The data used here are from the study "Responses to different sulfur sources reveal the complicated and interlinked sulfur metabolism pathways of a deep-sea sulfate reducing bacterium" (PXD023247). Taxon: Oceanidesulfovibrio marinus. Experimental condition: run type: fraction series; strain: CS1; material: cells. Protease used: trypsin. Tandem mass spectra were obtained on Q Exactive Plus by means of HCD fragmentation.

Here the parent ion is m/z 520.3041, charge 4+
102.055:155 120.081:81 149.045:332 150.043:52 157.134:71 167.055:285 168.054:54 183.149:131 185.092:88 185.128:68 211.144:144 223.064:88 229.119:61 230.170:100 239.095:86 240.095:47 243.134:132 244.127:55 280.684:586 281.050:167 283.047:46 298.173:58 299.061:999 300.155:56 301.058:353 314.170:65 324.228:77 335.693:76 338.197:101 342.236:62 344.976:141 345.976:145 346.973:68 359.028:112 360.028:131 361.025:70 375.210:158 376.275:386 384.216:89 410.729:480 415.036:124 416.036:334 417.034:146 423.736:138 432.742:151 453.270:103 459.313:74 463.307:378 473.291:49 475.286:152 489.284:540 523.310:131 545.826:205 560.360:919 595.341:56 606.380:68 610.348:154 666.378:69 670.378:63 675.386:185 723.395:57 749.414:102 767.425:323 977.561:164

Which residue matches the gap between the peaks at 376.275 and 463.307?
The gap comes to 87.032. The residue that fits is serine (S), residue mass 87.032.

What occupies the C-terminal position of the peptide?
K = lysine.

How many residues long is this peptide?
It has 15 residues.

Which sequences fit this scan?
1) (tmt)-HLDATPLLEAIDPSK(tmt): 0.99

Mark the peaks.
102.055 imm E
157.134 AI-CO internal
183.149 PL-CO internal
185.092 PS internal
185.128 AI internal
211.144 PL internal
229.119 LD internal
230.170 cleaved tag
243.134 LE internal
280.684 y3^2
298.173 b3^2
300.155 LDA internal
314.170 LEA internal
324.228 PLL internal
338.197 y4^2
375.210 b5-H2O^2
376.275 y1
384.216 b5^2
423.736 b6-H2O^2
432.742 b6^2
453.270 PLLE internal
463.307 y2
489.284 b7^2
545.826 b8^2
560.360 y3
595.341 b3
610.348 b9^2
666.378 b4
675.386 y4
749.414 b5-H2O
767.425 b5
977.561 b7

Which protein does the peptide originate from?
Bifunctional protein FolD (folD, A0ABX6NIS6), residues 102 to 116.

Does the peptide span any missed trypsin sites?
Missed cleavages: none.

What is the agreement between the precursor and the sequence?
The m/z calculates to 520.3029, so the error is +2.3 ppm.